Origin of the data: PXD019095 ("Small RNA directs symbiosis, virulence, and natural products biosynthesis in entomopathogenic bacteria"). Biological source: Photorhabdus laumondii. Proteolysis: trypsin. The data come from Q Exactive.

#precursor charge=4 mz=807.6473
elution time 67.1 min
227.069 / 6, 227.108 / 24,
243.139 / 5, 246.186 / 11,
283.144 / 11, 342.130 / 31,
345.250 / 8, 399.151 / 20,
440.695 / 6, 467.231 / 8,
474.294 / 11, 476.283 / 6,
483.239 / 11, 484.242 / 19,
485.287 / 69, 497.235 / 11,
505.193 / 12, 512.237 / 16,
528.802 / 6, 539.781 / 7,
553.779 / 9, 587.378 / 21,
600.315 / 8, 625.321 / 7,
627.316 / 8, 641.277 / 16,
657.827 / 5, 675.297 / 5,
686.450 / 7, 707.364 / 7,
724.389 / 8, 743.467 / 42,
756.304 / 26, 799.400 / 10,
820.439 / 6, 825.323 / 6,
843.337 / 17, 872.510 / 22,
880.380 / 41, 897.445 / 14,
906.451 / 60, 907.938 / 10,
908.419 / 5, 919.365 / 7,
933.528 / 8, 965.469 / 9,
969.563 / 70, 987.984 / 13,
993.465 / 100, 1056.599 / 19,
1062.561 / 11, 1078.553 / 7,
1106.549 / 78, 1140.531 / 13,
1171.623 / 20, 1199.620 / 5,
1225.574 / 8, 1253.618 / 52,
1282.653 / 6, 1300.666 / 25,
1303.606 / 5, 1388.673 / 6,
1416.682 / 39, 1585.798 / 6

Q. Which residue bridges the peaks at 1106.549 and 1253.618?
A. The peaks are 147.069 apart, matching phenylalanine (F) with residue mass 147.068.

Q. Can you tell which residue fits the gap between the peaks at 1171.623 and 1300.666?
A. gap=129.043; residue=glutamate (E); residue mass=129.043

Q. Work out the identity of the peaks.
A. b(10) 993.465 | b(11) 1106.549 | y(9) 969.563 | y(9)^2+ 485.287 | y(17)^2+ 906.451 | b(12) 1253.618 | y(7) 743.467 | b(9) 880.380 | b(13) 1416.682 | int PED 342.130 | y(12) 1300.666 | int PE 227.108 | y(8) 872.510 | y(5) 587.378 | y(11) 1171.623 | int PEDG 399.151 | y(10) 1056.599 | int PEDGIE 641.277 | int PEDGI 512.237 | y(17)-H2O^2+ 897.445 | y(18)^2+ 987.984 | int YPED 505.193 | y(4) 474.294 | b(10)^2+ 497.235 | a(10) 965.469 | b(11)^2+ 553.779 | b(12)^2+ 627.316 | b(4) 467.231 | y(3) 345.250 | a(11) 1078.553 | y(6) 686.450 | int PEGVLE 625.321 | y(10)^2+ 528.802 | y(15) 1585.798 | y(12)-H2O 1282.653 | b(9)^2+ 440.695 | a(13) 1388.673 | y(9)-H2O^2+ 476.283 | int IE 243.139

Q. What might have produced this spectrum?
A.
  ISEHPSGGDLIFYPEDGIEDSPEGVLEVVK, 0.99

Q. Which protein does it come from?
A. Bacteriocin immunity protein (GPY51_16180, A0A6L9JRJ9), residues 41 to 70.

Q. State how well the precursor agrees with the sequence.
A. The calculated m/z is 807.6462, so the error is +1.3 ppm.